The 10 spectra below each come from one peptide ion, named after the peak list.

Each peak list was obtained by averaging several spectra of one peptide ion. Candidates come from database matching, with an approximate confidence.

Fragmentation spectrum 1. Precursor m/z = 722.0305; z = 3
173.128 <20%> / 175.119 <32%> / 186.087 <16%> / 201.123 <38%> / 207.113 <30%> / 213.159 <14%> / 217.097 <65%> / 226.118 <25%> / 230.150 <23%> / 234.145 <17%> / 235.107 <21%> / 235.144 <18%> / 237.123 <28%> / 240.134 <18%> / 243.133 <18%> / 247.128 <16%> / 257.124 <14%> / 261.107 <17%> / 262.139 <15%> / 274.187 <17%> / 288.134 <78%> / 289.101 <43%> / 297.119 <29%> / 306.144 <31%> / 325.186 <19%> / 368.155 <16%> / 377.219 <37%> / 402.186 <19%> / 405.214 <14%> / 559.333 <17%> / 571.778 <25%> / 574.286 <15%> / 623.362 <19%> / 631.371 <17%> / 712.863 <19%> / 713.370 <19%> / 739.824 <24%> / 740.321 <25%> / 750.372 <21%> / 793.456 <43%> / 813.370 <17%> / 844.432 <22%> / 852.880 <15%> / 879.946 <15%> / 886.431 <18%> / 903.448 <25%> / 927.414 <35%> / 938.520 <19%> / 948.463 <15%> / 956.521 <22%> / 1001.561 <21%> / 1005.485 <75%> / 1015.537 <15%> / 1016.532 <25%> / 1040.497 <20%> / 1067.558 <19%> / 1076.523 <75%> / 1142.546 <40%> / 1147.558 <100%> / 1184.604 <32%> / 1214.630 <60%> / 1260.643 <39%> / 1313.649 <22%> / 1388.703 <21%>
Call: FSAVLEQGAIAAGSDDK(cm)AIDK
Certainty: 90%
PTMs: carboxymethylation on K17; Protein match: Putative NAD(P)H nitroreductase YdjA (ydjA, P0ACY1)
Ions assigned:
b(3)-H2O: 288.134
b(2)-H2O: 217.097
a(4): 377.219
b(3): 306.144
a(2): 207.113
b(10): 1016.532
b(9): 903.448
y(15)-H2O^2: 750.372
b(2): 235.107
b(9)-NH3: 886.431
y(2): 262.139
b(4): 405.214
internal-QGA: 257.124

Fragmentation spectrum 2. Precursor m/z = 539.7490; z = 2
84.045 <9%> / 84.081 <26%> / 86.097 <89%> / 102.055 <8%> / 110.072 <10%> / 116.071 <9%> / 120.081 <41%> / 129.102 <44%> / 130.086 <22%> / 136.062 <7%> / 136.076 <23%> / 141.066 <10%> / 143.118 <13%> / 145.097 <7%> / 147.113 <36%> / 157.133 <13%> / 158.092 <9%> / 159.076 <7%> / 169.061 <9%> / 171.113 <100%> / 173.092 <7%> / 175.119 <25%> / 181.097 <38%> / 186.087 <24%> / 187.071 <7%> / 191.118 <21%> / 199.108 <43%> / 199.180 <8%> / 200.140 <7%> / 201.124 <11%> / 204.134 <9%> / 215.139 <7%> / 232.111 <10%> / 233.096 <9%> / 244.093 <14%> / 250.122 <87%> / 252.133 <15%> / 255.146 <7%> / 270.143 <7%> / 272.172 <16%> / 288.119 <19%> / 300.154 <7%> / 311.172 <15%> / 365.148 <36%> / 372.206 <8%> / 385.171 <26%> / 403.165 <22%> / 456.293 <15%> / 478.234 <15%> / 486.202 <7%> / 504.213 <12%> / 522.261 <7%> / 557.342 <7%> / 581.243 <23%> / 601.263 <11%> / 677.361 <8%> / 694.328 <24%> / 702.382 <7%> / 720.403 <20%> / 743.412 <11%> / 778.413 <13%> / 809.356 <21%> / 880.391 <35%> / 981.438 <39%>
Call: PTADLCIDCK
Certainty: 99%
PTMs: none; Protein match: RNA polymerase-binding transcription factor DksA (dksA, P0ABS1)
Ions assigned:
a(2): 171.113
Imm-L/I: 86.097
y(2): 250.122
y(1)-H2O: 129.102
b(2): 199.108
y(9): 981.438
b(2)-H2O: 181.097
y(3): 365.148
y(1): 147.113
y(8): 880.391
b(4): 385.171
Imm-K-NH3: 84.081
y(6): 694.328
y(5): 581.243
y(1)-NH3: 130.086
internal-ADLC: 403.165
y(7): 809.356
internal-TAD: 288.119
y(4): 478.234
b(3)-H2O: 252.133
b(6): 601.263
y(2)-H2O: 232.111
y(2)-NH3: 233.096
internal-ADL: 300.154
internal-AD: 187.071
internal-TA-CO: 145.097
b(3): 270.143
internal-TA: 173.092
internal-AD-CO: 159.076

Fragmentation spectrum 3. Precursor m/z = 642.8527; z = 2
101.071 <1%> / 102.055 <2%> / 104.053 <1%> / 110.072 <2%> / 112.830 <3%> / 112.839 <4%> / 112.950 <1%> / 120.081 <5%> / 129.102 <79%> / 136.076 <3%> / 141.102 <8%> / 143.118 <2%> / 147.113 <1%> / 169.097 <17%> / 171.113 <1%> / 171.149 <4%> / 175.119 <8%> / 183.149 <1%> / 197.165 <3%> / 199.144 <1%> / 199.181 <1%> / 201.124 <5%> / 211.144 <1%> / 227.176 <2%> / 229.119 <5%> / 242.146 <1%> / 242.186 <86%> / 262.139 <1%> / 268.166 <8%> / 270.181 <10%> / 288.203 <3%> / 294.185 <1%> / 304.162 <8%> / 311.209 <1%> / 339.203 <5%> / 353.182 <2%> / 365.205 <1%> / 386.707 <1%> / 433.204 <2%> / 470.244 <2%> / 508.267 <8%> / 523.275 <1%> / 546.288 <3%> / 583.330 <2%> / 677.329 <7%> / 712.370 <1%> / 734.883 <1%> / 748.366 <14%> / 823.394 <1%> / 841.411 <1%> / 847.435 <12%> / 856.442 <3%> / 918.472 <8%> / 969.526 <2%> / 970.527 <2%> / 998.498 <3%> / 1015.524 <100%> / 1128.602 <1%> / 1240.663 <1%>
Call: (cam)-VLPAVAMLEER
Certainty: 99%
PTMs: carbamidomethylation on the N-terminus; Protein match: Phosphoglycerate kinase (pgk, P0A799)
Ions assigned:
y(9): 1015.524
a(2): 242.186
a(1): 129.102
internal-PA: 169.097
y(6): 748.366
y(7): 847.435
b(2): 270.181
y(8): 918.472
y(9)^2: 508.267
internal-PAV: 268.166
y(2): 304.162
internal-PA-CO: 141.102
y(1): 175.119
y(5): 677.329
internal-PAVA: 339.203
y(4): 546.288
y(9)-NH3: 998.498
internal-PAVAM: 470.244
internal-AV-CO: 143.118
y(3): 433.204
Imm-E: 102.055
internal-PAVAML: 583.330
internal-LP: 211.144
internal-LP-CO: 183.149
Imm-M: 104.053
y(10): 1128.602
internal-AV: 171.113
internal-AVA: 242.146

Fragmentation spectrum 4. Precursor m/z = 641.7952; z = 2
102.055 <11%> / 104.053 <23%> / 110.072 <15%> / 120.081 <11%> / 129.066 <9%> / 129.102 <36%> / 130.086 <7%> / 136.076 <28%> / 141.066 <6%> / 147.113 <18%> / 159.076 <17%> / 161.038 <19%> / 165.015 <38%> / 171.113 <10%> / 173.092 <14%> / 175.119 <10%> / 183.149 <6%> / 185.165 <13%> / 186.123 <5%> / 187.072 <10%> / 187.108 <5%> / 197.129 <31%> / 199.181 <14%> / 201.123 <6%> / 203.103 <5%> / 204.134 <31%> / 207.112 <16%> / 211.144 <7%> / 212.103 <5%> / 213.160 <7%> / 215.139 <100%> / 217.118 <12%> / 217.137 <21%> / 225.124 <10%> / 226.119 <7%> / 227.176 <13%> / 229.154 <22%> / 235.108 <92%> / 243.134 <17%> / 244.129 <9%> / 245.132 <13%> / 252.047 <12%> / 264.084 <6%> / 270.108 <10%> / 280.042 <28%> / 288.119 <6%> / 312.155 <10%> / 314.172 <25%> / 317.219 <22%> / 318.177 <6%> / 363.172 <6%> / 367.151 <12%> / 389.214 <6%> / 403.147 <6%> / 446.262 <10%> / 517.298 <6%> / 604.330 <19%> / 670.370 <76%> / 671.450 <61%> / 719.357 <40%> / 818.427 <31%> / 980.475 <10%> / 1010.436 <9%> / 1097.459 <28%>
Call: EISC(diox)VDSAELGK
Certainty: 99%
PTMs: dioxidation on C4; Protein match: Phosphoglucosamine mutase (glmM, P31120)
Ions assigned:
a(2): 215.139
y(7): 719.357
y(1)-H2O: 129.102
y(2): 204.134
y(8): 818.427
internal-AEL: 314.172
y(3): 317.219
y(6): 604.330
y(1): 147.113
b(2): 243.134
a(1): 102.055
internal-SAE-H2O: 270.108
b(2)-H2O: 225.124
b(3)-H2O: 312.155
y(4): 446.262
y(1)-NH3: 130.086
internal-DSAE: 403.147
internal-SAE: 288.119
y(5): 517.298
y(2)-NH3: 187.108
y(2)-H2O: 186.123

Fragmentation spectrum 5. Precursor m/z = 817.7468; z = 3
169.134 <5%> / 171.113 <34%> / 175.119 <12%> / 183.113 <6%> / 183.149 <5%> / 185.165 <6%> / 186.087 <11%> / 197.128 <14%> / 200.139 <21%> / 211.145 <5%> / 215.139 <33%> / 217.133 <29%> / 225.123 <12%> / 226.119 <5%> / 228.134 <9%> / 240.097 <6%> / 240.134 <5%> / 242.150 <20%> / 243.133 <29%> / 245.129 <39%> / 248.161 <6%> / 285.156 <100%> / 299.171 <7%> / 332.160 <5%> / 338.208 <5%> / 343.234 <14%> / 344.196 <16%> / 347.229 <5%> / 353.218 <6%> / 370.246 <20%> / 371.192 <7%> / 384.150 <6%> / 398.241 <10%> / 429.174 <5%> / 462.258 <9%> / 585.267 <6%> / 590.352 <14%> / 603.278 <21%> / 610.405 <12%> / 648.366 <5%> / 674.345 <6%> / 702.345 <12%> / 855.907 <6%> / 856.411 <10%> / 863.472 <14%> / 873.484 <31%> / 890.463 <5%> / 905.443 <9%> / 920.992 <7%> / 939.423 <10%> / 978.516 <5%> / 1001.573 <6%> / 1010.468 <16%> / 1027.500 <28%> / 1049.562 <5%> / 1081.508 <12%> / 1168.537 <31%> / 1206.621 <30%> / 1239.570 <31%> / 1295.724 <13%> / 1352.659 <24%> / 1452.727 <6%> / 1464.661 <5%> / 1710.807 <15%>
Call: VANLPFVGSDVLASAACMDKDVTK
Certainty: 99%
PTMs: none; Protein match: D-alanine--D-alanine ligase A (ddlA, P0A6J8)
Ions assigned:
b(3): 285.156
internal-PF: 245.129
b(2): 171.113
y(11): 1168.537
y(12): 1239.570
internal-PF-CO: 217.133
y(20)^2: 1027.500
y(13): 1352.659
internal-NL-CO: 200.139
internal-PFVGSD: 603.278
a(4): 370.246
internal-PFV: 344.196
y(9): 1010.468
y(17): 1710.807
y(5): 590.352
y(10): 1081.508
internal-AN: 186.087
b(4): 398.241
y(8): 939.423
y(17)^2+i: 856.411
y(4): 462.258
internal-NL: 228.134
y(18)^2: 905.443
internal-ANL: 299.171
y(17)^2: 855.907
y(2): 248.161
y(3): 347.229
internal-LP: 211.145
internal-LP-CO: 183.149

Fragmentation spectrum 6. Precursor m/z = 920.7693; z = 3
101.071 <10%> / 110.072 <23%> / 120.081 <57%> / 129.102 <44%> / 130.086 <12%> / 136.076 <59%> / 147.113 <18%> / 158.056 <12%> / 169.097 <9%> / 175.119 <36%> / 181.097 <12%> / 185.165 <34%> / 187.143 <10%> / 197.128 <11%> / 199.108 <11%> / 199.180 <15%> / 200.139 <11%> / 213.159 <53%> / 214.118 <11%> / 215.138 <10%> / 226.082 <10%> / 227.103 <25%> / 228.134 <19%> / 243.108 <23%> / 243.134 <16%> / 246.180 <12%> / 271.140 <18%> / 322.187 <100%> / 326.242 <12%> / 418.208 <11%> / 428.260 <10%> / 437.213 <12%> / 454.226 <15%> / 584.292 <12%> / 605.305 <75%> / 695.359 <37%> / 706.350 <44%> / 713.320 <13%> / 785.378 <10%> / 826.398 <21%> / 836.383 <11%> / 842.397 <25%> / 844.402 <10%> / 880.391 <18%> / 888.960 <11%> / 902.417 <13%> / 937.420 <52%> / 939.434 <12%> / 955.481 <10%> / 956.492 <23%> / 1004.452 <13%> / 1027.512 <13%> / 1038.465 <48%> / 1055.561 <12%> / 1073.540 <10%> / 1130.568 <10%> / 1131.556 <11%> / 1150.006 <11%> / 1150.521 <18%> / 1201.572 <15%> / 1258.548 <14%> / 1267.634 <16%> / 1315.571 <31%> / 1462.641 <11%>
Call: VLIEATSNQVNQFGGYTGM(co2)TPADFR
Certainty: 90%
PTMs: carboxylation on M19; Protein match: D-tagatose-1,6-bisphosphate aldolase subunit GatZ (gatZ, P0C8J8)
Ions assigned:
y(2): 322.187
y(5): 605.305
Imm-Y: 136.076
Imm-F: 120.081
b(2): 213.159
y(6): 706.350
y(1): 175.119
a(2): 185.165
b(9): 956.492
y(3): 437.213
b(10): 1055.561
b(3): 326.242
Imm-Q: 101.071

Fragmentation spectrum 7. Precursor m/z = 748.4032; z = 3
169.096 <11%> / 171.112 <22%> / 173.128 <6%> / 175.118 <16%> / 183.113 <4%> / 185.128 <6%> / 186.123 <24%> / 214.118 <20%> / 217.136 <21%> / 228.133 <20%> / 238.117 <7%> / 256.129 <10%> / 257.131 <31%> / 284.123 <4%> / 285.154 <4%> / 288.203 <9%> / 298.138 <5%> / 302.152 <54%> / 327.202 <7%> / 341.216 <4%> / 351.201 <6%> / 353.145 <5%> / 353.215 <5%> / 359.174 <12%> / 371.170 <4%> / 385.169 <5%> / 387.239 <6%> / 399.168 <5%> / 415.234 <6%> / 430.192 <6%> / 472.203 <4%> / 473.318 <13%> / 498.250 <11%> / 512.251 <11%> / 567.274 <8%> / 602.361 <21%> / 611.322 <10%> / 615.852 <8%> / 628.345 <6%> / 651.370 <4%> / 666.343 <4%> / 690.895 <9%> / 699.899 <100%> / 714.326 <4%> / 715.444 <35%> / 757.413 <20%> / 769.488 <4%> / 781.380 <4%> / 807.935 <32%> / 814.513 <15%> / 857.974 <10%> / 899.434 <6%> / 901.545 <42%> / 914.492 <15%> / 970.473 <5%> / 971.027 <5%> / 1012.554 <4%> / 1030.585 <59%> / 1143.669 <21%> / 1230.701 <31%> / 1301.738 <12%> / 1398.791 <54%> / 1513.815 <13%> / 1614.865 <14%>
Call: GLMLNVTDPASIESVLEK(cm)IR
Certainty: 90%
PTMs: carboxymethylation on K18; Protein match: 3-oxoacyl-[acyl-carrier-protein] reductase FabG (fabG, P0AEK2)
Ions assigned:
b(3): 302.152
b(2): 171.112
y(1): 175.118
b(5)-NH3: 512.251
b(6)-NH3: 611.322
y(2): 288.203
b(4): 415.234
b(6): 628.345
a(4): 387.239

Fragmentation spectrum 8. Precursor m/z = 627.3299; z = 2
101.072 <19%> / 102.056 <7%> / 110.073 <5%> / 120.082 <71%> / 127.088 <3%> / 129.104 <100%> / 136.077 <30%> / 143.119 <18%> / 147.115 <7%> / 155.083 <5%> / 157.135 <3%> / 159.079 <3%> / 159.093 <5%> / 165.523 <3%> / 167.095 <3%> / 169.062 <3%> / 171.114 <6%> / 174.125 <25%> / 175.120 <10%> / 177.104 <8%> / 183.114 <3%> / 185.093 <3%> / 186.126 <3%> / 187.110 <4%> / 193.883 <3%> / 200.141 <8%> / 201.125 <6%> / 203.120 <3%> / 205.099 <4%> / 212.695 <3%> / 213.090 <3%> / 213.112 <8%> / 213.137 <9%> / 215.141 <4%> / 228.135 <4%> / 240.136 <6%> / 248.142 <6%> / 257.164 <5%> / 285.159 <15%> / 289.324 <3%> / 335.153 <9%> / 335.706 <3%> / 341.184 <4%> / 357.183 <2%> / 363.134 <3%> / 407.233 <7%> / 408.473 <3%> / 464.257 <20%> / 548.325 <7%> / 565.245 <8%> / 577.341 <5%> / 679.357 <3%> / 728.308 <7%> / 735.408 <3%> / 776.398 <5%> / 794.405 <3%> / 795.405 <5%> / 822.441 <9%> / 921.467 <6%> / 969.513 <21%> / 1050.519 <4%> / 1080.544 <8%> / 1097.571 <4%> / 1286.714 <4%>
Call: (cam)-VQFSSAIGPYK
Certainty: 99%
PTMs: carbamidomethylation on the N-terminus; Protein match: NADP-specific glutamate dehydrogenase (gdhA, P00370)
Ions assigned:
a(1): 129.104
Imm-F: 120.082
Imm-Y: 136.077
y(9): 969.513
y(4): 464.257
Imm-Q: 101.072
internal-IG-CO: 143.119
b(2): 285.159
y(8): 822.441
y(10)-NH3: 1080.544
y(1): 147.115
y(3): 407.233
internal-IG: 171.114
y(5): 577.341
a(2): 257.164
internal-GP: 155.083
y(10): 1097.571
y(7): 735.408
internal-SA: 159.079
internal-GP-CO: 127.088

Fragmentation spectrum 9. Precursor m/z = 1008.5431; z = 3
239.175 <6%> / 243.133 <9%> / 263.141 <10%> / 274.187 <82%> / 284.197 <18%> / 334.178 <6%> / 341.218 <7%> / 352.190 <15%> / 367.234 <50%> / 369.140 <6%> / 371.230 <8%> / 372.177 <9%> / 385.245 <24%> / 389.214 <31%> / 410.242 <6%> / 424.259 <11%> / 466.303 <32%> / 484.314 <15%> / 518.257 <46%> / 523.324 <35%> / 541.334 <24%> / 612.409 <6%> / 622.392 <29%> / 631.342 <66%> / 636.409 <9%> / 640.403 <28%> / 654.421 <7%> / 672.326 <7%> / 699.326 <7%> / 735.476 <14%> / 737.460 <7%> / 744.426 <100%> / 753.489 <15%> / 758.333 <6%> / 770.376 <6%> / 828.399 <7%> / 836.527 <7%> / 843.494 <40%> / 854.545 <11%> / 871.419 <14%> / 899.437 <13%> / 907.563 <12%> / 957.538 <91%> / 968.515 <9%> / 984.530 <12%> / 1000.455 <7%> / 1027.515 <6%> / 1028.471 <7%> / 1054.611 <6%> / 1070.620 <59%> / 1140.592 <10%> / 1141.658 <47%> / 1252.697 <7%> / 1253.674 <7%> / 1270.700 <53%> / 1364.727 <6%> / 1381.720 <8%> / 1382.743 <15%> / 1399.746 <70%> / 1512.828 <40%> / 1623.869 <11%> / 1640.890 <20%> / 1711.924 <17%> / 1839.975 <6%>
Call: ALVTVGVLTAEEQ(deam)AQLEEALNVLLEDVR
Certainty: 90%
Runners-up: ALVTVGVLTAEEQAQ(deam)LEEALNVLLEDVR, probability 10%
Same sequence; the site is what is uncertain.
PTMs: deamidation on Q13; Protein match: Argininosuccinate lyase (argH, P11447)
Ions assigned for the first candidate:
y(6): 744.426
y(8): 957.538
y(2): 274.187
y(12): 1399.746
y(5): 631.342
y(9): 1070.620
y(11): 1270.700
b(4)-H2O: 367.234
y(10): 1141.658
y(4): 518.257
y(7): 843.494
y(13): 1512.828
b(6)-H2O: 523.324
b(5)-H2O: 466.303
y(3): 389.214
b(7)-H2O: 622.392
b(7): 640.403
b(6): 541.334
b(4): 385.245
y(14): 1640.890
b(3): 284.197
y(15): 1711.924
b(8): 753.489
b(5): 484.314
b(8)-H2O: 735.476
b(10)-H2O: 907.563
y(14)-NH3: 1623.869
internal-LEE: 372.177
internal-LE: 243.133
internal-GVLT: 371.230
y(11)-NH3: 1253.674
b(9)-H2O: 836.527
y(11)-H2O: 1252.697
b(11): 1054.611
a(7): 612.409

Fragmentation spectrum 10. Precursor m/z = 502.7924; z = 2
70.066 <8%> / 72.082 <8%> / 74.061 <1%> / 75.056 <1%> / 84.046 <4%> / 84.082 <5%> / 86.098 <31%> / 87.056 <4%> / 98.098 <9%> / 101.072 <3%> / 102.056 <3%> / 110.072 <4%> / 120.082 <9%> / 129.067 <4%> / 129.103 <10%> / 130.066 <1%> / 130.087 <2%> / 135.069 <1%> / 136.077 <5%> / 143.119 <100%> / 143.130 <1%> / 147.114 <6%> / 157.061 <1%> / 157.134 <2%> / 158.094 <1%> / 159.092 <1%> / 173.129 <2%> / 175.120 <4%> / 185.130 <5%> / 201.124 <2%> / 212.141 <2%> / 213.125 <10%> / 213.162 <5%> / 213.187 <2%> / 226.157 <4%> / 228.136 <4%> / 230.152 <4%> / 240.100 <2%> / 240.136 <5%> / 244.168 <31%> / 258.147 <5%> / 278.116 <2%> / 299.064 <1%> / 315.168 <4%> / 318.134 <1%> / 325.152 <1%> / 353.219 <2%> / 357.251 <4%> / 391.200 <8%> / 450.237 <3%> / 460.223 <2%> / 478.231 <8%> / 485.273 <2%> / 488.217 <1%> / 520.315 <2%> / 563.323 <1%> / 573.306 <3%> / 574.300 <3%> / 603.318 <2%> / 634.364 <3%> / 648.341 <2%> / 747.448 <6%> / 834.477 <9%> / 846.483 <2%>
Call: (cam)-LSLNYLPK
Certainty: 99%
PTMs: carbamidomethylation on the N-terminus; Protein match: 23S rRNA (uracil(1939)-C(5))-methyltransferase RlmD (rlmD, P55135)
Ions assigned:
a(1): 143.119
y(2): 244.168
Imm-L/I: 86.098
y(1)-H2O: 129.103
y(7): 834.477
Imm-P: 70.066
internal-LNY: 391.200
internal-SLNY: 478.231
y(6): 747.448
y(1): 147.114
b(2): 258.147
b(2)-H2O: 240.136
Imm-Y: 136.077
Imm-K-NH3: 84.082
y(2)-H2O: 226.157
internal-SLN: 315.168
Imm-N: 87.056
a(2): 230.152
internal-LN: 228.136
y(3): 357.251
y(5): 634.364
internal-SL: 201.124
internal-NY: 278.116
y(1)-NH3: 130.087
b(5): 648.341
b(3)-H2O: 353.219
internal-SL-CO: 173.129
y(4): 520.315
b(4): 485.273

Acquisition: The sample under study is from Escherichia coli. The spectra were recorded with HCD fragmentation.